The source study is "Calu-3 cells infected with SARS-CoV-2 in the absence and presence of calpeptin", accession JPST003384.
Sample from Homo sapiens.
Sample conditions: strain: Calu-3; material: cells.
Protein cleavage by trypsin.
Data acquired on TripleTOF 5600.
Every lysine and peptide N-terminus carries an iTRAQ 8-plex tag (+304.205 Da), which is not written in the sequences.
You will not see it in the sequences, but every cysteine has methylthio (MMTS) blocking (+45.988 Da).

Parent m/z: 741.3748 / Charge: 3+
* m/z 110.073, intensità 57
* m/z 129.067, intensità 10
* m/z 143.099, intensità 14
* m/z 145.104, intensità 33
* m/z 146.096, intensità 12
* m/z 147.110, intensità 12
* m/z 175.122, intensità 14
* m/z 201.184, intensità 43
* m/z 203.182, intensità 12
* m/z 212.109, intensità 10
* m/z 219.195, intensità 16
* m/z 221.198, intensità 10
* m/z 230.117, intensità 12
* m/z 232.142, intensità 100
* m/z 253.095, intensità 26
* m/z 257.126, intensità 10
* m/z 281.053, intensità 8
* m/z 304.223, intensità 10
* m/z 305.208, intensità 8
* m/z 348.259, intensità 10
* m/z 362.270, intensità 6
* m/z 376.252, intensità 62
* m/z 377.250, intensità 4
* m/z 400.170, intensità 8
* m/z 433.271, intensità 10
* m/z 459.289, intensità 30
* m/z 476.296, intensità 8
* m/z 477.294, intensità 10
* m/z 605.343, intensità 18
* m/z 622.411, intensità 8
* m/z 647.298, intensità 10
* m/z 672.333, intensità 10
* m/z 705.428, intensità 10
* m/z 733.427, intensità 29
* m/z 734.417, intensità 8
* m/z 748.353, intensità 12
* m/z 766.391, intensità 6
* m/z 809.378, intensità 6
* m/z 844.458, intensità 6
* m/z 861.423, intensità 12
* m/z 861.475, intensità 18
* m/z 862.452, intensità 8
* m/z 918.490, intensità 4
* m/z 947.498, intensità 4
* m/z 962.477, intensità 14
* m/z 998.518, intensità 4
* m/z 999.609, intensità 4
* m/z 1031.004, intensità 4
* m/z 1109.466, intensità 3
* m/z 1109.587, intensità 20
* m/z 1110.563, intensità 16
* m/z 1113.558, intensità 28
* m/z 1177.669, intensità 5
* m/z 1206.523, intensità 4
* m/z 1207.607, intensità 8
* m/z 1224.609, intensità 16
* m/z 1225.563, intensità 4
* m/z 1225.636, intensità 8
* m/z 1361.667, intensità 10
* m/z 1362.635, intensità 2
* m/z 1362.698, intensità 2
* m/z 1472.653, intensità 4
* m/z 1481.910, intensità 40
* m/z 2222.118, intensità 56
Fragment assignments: 175.122 -> y1, 232.142 -> y2, 647.298 -> y6, 748.353 -> y7, 962.477 -> y9, 1224.609 -> y11, 809.378 -> y14(2+), 376.252 -> b1, 477.294 -> b2, 733.427 -> b4, 861.475 -> b5, 998.518 -> b6, 1113.558 -> b7, 1361.667 -> b9, 1472.653 -> y13-NH3, 459.289 -> b2-H2O, 844.458 -> b5-NH3, 672.333 -> b9-H2O(2+), 348.259 -> a1, 253.095 -> internal HD, 257.126 -> internal QQ, 110.073 -> imm. H
Proposed peptide: ATQQQHDFTLTQTADGR [0.99]
Elemental formula: C86[13C]7H148N29[15N]O33
Monoisotopic mass: 2221.1030 Da
Precursor mass error: -0.2 ppm
Bond coverage: 13 of 16
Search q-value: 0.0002
Protein: DNA-dependent protein kinase catalytic subunit (PRKDC, P78527)
Protein's organism: Homo sapiens
Order taken from the database: Q12-D15